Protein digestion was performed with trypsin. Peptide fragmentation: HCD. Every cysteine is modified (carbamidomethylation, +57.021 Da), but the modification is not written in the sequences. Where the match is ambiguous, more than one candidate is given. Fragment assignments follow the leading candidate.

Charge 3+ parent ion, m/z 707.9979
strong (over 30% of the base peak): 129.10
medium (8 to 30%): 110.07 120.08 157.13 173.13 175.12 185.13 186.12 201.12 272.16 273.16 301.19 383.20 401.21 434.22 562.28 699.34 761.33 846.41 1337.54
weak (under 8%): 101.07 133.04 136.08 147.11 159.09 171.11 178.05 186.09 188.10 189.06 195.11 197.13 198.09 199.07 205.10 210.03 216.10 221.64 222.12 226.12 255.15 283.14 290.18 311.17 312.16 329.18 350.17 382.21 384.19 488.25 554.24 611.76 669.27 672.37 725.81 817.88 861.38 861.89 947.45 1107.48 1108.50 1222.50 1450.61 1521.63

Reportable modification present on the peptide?
None.

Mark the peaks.
ion	m/z
y1 +R	175.12
y3 +CV	434.22
y4 +Q	562.28
y5 +H	699.34
y5^2+	350.17
y6 +F	846.41
y7 +T	947.45
y8 +C	1107.48
y8^2+	554.24
y9 +D	1222.50
y9^2+	611.76
y10 +D	1337.54
y10^2+	669.27
y11 +I	1450.61
y11^2+	725.81
y12 +A	1521.63
y12^2+	761.33
y13^2+ +I	817.88
y14^2+ +S	861.38
b3 +SGK	273.16
b4 +Q	401.21
b5 +S	488.25
b7 +IA	672.37
b3-18	255.15
b4-18	383.20
b4-17	384.19
int IA-28	157.13
int SI-28	173.13
int IA	185.13
int GK	186.12
int QS-28	188.10
int QS-18	198.09
int SI	201.12
int QS	216.10
int SIA	272.16
int QSI-18	311.17
int QSI	329.18
imm Q	101.07
imm H	110.07
imm F	120.08
imm C(cam)	133.04
y14^2+ isotope	861.89

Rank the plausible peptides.
#1 SGKQSIAIDDCTFHQCVR [secure, 99%]

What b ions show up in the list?
b3, b4, b5 and b7.

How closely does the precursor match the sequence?
Computed m/z 707.9983, giving -0.6 ppm error.

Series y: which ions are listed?
y1, y3, y4, y5, y6, y7, y8, y9, y10, y11, y12, y13 and y14.